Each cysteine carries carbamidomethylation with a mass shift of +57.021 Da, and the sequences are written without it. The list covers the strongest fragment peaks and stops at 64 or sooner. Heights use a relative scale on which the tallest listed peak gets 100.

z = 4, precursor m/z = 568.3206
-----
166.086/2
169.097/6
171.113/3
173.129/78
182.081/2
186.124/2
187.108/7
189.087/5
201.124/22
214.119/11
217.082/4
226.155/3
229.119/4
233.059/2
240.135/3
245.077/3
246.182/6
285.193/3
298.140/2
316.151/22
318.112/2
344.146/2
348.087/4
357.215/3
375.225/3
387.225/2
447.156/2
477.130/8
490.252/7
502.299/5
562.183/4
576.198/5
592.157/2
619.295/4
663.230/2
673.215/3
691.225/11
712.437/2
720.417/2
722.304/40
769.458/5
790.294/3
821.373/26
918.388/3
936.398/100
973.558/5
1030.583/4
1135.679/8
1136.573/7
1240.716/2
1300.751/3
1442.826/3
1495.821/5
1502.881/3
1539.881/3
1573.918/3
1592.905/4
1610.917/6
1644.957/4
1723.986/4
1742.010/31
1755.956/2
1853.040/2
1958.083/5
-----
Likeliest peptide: AAAVSEPAAPRPSAPKGPIGGGKAL [0.90]
Modifications: none
Formula: C100H168N30O30
Calculated mass: 2269.2543 Da
Share of listed intensity explained: 14%
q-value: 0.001
Organism: Caenorhabditis elegans
Peptide ends: one end was not made by the enzyme
Identified fragments: 1742.01 [y19], 214.12 [b3], 1958.08 [y21], 502.30 [y6], 769.46 [y9], 1644.96 [y18], 1723.99 [y19-H2O], 1502.88 [y16], 1573.92 [y17], 1853.04 [y20-H2O], 186.12 [a3], 712.44 [y8]

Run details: The biological material was derived from Caenorhabditis elegans. Experimental condition: strain: syp-4::ha(ie29); gfp::cosa-1(meIs8); genotype: HA-tagged SYP-4, GFP-tagged COSA-1; material: meiotic nuclei from germline; time: young adult (48 hours after L1); medium: peptone-enriched nematode growth medium with E. coli OP50; treatment: bait: anti-HA antibody (SYP-4::HA); extract: anti-HA immunoprecipitation, in-gel digestion. The proteins were cleaved with chymotrypsin.